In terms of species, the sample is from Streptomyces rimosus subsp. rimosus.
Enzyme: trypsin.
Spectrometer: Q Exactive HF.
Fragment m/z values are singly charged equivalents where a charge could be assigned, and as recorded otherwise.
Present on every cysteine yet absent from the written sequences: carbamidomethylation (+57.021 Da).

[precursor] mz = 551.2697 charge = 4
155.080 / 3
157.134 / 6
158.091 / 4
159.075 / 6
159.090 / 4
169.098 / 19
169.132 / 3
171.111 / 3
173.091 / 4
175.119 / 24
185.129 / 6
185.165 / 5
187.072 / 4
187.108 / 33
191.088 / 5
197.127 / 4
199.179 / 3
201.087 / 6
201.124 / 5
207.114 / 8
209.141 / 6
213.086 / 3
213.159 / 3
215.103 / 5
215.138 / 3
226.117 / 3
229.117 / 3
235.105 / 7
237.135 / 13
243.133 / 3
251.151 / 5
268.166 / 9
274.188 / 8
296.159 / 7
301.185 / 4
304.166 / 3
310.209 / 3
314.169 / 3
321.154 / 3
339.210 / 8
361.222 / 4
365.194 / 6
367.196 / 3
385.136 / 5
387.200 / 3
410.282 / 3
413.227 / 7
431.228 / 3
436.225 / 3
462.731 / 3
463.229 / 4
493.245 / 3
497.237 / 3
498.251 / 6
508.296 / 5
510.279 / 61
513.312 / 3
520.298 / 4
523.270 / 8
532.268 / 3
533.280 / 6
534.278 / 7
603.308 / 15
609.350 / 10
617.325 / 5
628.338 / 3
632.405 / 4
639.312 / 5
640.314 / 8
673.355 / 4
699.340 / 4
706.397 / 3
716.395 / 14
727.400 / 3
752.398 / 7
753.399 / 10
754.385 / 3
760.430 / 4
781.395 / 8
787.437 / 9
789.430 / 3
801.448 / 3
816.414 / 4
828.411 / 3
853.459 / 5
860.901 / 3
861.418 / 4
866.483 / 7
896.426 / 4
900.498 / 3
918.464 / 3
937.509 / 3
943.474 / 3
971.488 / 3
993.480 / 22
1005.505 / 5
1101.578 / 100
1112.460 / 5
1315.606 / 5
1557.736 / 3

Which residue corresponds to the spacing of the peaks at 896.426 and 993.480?
Measured gap 97.054 versus residue mass 97.053: a match to proline (P).

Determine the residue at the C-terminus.
R, arginine.

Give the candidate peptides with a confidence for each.
DVPAVYLEHNAPDGDVPHTR [high, 99%]

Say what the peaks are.
y4+ at 510.279 | a2+ at 187.108 | y1+ at 175.119 | y9+ at 993.480 | y5+ at 609.350 | internal VPA at 268.166 | y7+ at 781.395 | y3++ at 207.114 | y3+ at 413.227 | b2+ at 215.103 | internal PDGD at 385.136 | y12+ at 1315.606 | y8+ at 896.426 | internal PAVYLE at 673.355 | y1-NH3+ at 158.091 | y4-NH3+ at 493.245 | y15++ at 860.901 | y9++ at 497.237 | y14+ at 1557.736 | internal PAVY at 431.228

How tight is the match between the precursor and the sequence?
The computed m/z is 551.2698; the error is therefore -0.2 ppm.